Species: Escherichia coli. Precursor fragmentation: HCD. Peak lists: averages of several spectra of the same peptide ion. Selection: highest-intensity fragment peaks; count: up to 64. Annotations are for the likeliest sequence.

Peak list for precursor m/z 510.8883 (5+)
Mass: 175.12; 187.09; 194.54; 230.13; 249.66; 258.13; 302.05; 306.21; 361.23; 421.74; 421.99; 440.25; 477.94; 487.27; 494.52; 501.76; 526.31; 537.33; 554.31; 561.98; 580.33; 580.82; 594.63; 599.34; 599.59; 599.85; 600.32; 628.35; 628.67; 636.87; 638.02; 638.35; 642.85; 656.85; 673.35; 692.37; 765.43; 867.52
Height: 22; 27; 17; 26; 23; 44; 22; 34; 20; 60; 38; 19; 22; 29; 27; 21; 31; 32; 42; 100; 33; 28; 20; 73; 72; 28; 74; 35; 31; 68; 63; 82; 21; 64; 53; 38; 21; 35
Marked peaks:
m/z 175.12: y1 +R
m/z 554.31: y10^2
m/z 561.98: y15^3
m/z 600.32: y16^3 +D
m/z 638.02: y17^3 +L
m/z 526.31: b5
m/z 867.52: b8 +ILD
m/z 638.35: y17^3 iso1
Suggested sequence: GVNRVILDSRPVHAARPHSEAIR (confidence 90%)
PTMs: none | Molecular formula: C109H184N40O31